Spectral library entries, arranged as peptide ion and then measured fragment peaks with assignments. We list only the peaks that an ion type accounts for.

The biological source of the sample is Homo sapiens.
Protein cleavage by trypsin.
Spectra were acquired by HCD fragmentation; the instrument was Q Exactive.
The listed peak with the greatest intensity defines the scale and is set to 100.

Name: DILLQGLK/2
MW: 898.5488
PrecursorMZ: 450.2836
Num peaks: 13
199.181 6 internal IL-CO
201.124 100 a(2)
227.176 2 internal IL
229.119 17 b(2)
260.197 3 y(2)
299.173 13 internal LQG
317.219 14 y(3)
412.257 11 internal LLQG
427.268 9 y(4)-H2O
428.253 17 y(4)-NH3
445.278 11 y(4)
558.360 19 y(5)
671.448 31 y(6)
Certainty: 99%

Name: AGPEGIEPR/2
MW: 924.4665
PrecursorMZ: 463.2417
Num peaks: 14
226.118 8 b(3)
255.145 13 y(2)-NH3
272.173 92 y(2)
282.147 4 internal EGI-H2O
284.125 14 internal GPE
300.156 6 internal EGI
390.207 11 y(7)-H2O²⁺
399.212 24 y(7)²⁺
401.216 11 y(3)
514.300 10 y(4)
571.320 100 y(5)
682.359 24 y(6)-H2O
700.366 74 y(6)
797.422 8 y(7)
Certainty: 99%

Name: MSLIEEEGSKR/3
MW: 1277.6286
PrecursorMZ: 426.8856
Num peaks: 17
191.085 13 a(2)
201.123 32 internal SL
215.139 20 internal IE-CO
219.080 5 b(2)
225.123 5 internal IE-H2O
243.134 10 internal IE
279.654 9 y(5)-H2O²⁺
408.699 16 y(7)-H2O²⁺
417.703 15 y(7)²⁺
447.270 31 y(4)
474.247 13 y(8)²⁺
576.314 38 y(5)
687.352 9 y(6)-H2O
705.351 65 y(6)
816.391 19 y(7)-H2O
834.397 100 y(7)
947.475 34 y(8)
Certainty: 99%